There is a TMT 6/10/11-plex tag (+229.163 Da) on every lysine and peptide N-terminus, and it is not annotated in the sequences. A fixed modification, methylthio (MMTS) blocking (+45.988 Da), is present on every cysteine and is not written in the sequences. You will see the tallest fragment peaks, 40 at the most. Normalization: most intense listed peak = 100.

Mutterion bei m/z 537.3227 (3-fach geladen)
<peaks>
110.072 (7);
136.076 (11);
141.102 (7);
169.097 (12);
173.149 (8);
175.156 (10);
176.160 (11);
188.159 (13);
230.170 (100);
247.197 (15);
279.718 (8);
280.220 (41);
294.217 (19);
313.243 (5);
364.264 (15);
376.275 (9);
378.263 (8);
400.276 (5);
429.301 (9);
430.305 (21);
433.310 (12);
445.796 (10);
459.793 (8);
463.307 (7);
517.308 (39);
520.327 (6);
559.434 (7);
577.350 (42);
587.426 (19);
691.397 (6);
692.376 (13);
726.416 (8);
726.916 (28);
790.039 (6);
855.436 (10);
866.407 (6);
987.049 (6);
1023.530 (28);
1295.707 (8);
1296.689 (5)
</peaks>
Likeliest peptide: KPAYDGGSK (prob. 0.99)
Modifications: only the fixed ones
Elemental formula: C64[13C]12H123N14[15N]3O20
Error: +1.2 ppm
Bond coverage: 7 of 8
Protein: Titin (Q28733)
Residues: 6557-6565
Organism: Oryctolagus cuniculus
Precursor neutral mass: 1608.946 Da
Peak labels: imm(Y) = 136.08 | tag ion = 230.17 | b1++ = 294.22 | y1+ = 376.28 | b3++ = 378.26 | b4++ = 459.79 | y2+ = 463.31 | b5++ = 517.31 | y3+ = 520.33 | a1+ = 559.43 | y4+ = 577.35 | b1+ = 587.43 | y5+ = 692.38 | y6+ = 855.44 | y8+ = 1023.53

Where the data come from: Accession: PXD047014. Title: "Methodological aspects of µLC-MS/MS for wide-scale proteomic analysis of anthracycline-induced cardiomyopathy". Species sampled: Oryctolagus cuniculus. Digestion enzyme: trypsin. Fragmentation: HCD; instrument: Q Exactive.